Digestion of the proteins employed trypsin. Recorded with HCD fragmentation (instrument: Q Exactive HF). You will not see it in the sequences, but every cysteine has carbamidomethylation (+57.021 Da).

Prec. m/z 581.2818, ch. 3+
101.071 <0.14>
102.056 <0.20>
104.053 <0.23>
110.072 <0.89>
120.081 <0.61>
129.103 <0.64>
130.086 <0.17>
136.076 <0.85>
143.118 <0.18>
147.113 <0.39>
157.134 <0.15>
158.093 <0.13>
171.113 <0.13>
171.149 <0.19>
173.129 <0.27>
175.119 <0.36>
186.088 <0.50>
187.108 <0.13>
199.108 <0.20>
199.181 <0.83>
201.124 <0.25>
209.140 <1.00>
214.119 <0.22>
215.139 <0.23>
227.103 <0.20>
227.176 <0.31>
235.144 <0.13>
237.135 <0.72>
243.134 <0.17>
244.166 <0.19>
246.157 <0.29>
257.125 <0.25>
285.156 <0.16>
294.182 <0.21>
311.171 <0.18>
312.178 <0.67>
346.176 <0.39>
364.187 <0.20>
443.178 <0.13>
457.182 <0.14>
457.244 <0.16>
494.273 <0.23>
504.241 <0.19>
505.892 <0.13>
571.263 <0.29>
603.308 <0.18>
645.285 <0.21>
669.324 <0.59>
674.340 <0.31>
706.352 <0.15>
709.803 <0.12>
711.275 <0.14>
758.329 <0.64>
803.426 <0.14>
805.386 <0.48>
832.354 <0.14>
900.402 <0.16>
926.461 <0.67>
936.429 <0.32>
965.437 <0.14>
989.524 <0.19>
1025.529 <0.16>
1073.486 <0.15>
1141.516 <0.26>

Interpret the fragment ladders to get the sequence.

Given a precursor m/z of 581.2818 and a charge of 3+, the neutral mass equals 1740.824 Da.

Beginning at water plus a proton (19.018), read the y ions from the C-terminus:
y1 175.119: +156.101 = R
y2 246.157: +71.038 = A
y4 504.241: +258.084 = possibly E + E
y5 603.308: +99.067 = V
y6 674.340: +71.032 = A
y7 805.386: +131.046 = M
y8 936.429: +131.043 = M
y9 1073.486: +137.057 = H
Last y ion to MH+: 668.34 = a stretch that the mass alone does not identify

Combined: [gap 668.34]HMMAV[gap 258.084]AR. These steps give only the mass of each gap.

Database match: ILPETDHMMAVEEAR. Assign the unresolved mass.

668.34 Da is ILPETD, whose residues add up to 668.338.
258.084 Da is EE, whose residues add up to 258.085.
Peptide mass: 1740.817 Da (calculated).

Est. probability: 0.99
Peak assignments: imm. E (102.056) | imm. M (104.053) | imm. H (110.072) | y1-NH3 (158.093) | y1 (175.119) | a2 (199.181) | b2 (227.176) | y2 (246.157) | internal PETD (443.178) | y4 (504.241) | y13(3+) (505.892) | y5 (603.308) | y11(2+) (645.285) | y6 (674.340) | y12(2+) (709.803) | internal PETDHM (711.275) | y13(2+) (758.329) | y7 (805.386) | y8 (936.429) | y9 (1073.486)